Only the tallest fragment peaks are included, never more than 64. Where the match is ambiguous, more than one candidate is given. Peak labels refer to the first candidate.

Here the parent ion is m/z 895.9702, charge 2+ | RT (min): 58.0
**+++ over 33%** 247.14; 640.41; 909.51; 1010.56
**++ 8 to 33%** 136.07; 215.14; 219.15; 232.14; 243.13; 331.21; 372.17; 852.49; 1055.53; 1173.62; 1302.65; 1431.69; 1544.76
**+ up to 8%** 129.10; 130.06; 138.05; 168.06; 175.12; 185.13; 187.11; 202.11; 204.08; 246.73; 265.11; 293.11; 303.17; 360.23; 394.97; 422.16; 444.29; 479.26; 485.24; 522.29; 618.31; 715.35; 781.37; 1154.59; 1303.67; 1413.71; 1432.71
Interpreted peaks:
- 175.12: y1 +R
- 232.14: y2 +G
- 331.21: y3 +V
- 444.29: y4 +L
- 640.41: y6 +PV
- 852.49: y8 +PD
- 909.51: y9 +G
- 1010.56: y10 +T
- 1173.62: y11 +Y
- 1302.65: y12 +E
- 1431.69: y13 +E
- 1544.76: y14 +I
- 247.14: b2 +FV
- 360.23: b3 +I
- 618.31: b5 +EE
- 781.37: b6 +Y
- 1413.71: y13-H2O
- 219.15: a2
- 215.14: int(IE-CO)
- 243.13: int(IE)
- 265.11: int(YT)
- 293.11: int(EY)
- 372.17: int(IEE)
- 422.16: int(EEY)
- 136.07: immonium Y
Call: FVIEEYTGPDPVLVGR (confident)
Mods: none | Chemical formula: C83H127N19O25 | Bond coverage: 12 of 15 | Protein's organism: Homo sapiens | Precursor neutral mass: 1789.926 Da

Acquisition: In terms of species, the sample is from Homo sapiens. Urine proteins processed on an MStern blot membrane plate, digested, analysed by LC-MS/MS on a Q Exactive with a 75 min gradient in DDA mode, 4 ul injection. The sample: material: urine; method: MStern blot, Q Exactive, 75 min gradient, DDA. Fragmentation by HCD.